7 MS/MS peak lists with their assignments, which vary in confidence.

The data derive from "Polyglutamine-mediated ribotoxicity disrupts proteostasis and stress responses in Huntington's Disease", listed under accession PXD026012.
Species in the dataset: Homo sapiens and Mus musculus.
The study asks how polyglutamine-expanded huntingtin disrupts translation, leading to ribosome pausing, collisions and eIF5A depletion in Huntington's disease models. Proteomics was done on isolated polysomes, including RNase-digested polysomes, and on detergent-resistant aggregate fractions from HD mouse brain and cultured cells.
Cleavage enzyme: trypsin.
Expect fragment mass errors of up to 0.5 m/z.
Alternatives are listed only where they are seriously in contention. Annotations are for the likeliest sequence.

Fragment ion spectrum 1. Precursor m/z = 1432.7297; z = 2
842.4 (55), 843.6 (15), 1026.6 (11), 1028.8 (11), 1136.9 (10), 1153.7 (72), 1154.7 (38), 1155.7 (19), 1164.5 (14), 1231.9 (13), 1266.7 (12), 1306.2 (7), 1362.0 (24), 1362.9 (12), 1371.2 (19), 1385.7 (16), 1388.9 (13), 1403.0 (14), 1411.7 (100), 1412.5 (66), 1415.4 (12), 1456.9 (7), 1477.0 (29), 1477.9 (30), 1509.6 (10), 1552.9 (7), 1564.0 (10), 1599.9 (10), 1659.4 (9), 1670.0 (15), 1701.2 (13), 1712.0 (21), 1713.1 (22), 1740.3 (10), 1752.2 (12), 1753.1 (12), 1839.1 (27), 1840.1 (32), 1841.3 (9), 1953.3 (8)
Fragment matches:
  842.4 y6
  1153.7 y9
  1266.7 y10
  1477.0 y12
  1564.0 y13
  1752.2 y15
  1839.1 y16
  1231.9 y21^2+
  1362.0 y23^2+
  1026.6 b8
  1388.9 b12
  1712.0 b15
  843.6 y6 M+1
  1154.7 y9 M+1
  1477.9 y12 M+1
  1713.1 b15 M+1
  1753.1 y15 M+1
  1840.1 y16 M+1
Candidates:
- [Carbamyl]-VIFHPEFLSSTSPLLPVDYEEFVR: 35%
Measured neutral mass: 2863.445 Da

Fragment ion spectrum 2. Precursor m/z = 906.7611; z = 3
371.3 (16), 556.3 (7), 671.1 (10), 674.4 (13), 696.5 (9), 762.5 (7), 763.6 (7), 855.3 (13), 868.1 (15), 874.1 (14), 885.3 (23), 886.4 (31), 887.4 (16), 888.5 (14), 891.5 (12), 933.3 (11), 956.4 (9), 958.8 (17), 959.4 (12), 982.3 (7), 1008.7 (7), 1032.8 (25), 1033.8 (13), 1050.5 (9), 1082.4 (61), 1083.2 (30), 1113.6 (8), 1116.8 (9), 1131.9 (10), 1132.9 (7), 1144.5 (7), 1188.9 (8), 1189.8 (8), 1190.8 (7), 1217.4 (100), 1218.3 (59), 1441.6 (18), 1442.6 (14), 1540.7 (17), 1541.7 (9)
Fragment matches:
  674.4 y6
  886.4 y8
  1144.5 y10
  671.1 y12^2+
  982.3 y17^2+
  1032.8 y18^2+
  1082.4 y19^2+
  1131.9 y20^2+
  1188.9 y21^2+
  1217.4 y22^2+
  556.3 b5
  855.3 b8
  956.4 b17-H2O^2+
  887.4 y8 M+1
Candidates:
- VWGNVVTVEWADPVEEPDPEVMAK plus a sodium ion in place of a proton (+21.982 Da), site not determined: 90%
Measured neutral mass: 2717.261 Da

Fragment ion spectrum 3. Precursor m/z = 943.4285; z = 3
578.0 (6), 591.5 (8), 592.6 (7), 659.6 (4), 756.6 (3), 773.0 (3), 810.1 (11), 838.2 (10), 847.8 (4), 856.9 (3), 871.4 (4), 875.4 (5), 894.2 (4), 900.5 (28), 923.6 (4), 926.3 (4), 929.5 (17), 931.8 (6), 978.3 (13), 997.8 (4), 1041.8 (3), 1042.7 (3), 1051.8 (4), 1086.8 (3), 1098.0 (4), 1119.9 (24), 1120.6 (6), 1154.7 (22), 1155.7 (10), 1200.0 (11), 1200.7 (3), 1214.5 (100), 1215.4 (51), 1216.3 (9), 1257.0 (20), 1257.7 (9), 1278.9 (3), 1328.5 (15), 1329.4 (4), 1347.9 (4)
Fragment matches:
  1154.7 y10
  578.0 y10^2+
  1119.9 y19^2+
  1200.0 y20^2+
  1257.0 y21^2+
  900.5 y23^3+
  756.6 b13^2+
  978.3 b17^2+
  1155.7 y10 M+1
Candidates:
- [Carbamyl]-SSVNC[Carbamidomethyl]PFSSQDMKYPSPFFVFGEK: 35%
Measured neutral mass: 2827.264 Da

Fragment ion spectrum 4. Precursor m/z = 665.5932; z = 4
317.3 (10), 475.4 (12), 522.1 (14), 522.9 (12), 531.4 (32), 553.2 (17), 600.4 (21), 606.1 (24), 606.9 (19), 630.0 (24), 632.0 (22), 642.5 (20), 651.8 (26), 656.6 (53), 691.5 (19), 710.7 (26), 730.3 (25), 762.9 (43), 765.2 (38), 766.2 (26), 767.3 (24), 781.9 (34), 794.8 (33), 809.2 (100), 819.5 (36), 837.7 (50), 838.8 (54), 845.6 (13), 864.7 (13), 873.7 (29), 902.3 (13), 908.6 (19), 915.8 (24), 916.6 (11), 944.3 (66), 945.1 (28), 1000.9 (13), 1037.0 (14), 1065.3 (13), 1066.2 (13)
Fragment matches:
  317.3 y3
  531.4 y5
  730.3 y13^2+
  765.2 y14^2+
  809.2 y15^2+
  873.7 y16^2+
  632.0 y17^3+
  553.2 b4
  908.6 b15^2+
  606.1 b15^3+
  944.3 b16^2+
  1000.9 b17^2+
  1065.3 b18^2+
  781.9 b20^3+
  838.8 b22^3+
  642.5 y6-H2O
Candidates:
- [Carbamidomethyl]-KFGYVDFESAEDLEKALELTGLK: 50%
- K[Carbamidomethyl]FGYVDFESAEDLEKALELTGLK: 10%
Measured neutral mass: 2658.344 Da

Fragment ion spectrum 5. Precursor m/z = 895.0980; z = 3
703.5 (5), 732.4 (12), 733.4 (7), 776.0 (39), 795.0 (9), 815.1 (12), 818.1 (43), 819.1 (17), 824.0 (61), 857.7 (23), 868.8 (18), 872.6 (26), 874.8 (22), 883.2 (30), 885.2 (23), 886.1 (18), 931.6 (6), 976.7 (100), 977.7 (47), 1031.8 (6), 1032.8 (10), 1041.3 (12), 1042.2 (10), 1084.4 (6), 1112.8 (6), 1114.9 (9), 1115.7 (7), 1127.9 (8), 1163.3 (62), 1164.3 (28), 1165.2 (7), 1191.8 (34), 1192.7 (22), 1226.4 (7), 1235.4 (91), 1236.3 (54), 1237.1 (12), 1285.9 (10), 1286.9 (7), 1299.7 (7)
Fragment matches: nothing assigned
Candidates: no confident match
Measured neutral mass: 2682.272 Da

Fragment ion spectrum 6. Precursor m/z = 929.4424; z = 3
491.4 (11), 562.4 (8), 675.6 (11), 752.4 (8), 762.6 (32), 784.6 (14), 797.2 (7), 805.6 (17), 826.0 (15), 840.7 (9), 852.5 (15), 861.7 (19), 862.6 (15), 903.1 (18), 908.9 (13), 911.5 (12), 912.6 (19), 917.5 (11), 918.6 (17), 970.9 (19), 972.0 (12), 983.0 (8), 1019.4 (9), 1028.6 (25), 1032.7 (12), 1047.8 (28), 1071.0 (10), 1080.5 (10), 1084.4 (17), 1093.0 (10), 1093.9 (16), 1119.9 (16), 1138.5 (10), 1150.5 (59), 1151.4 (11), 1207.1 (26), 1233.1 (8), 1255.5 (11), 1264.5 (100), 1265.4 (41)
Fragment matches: nothing assigned
Candidates: no peptide assigned
Measured neutral mass: 2785.305 Da

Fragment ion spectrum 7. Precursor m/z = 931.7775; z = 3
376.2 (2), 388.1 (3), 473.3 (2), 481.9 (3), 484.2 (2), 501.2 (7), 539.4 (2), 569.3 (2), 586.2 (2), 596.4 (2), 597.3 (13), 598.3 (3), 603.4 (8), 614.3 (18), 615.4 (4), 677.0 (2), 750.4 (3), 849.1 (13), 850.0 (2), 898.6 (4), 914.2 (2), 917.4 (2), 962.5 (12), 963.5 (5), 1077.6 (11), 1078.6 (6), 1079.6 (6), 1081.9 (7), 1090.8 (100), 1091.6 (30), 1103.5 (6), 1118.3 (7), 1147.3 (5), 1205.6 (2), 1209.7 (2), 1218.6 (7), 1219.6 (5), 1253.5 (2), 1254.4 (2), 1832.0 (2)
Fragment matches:
  376.2 y4
  603.4 y7
  750.4 y8
  962.5 y10
  481.9 y10^2+
  1077.6 y11
  1205.6 y12
  849.1 y16^2+
  898.6 y17^2+
  1090.8 y20^2+
  1147.3 y21^2+
  388.1 b4
  501.2 b5
  614.3 b6
  1832.0 b16
  1209.7 b22^2+
  484.2 b5-NH3
  596.4 b6-H2O
  597.3 b6-NH3
  598.3 b6-NH3 M+1
  615.4 b6 M+1
  963.5 y10 M+1
  1078.6 y11 M+1
Candidates:
- [Carbamidomethyl]-ASGDLIPWTVSEQFQDPDFGGLSGGR: 25%
- ASGD[Carbamidomethyl]LIPWTVSEQFQDPDFGGLSGGR: 10%
Measured neutral mass: 2792.311 Da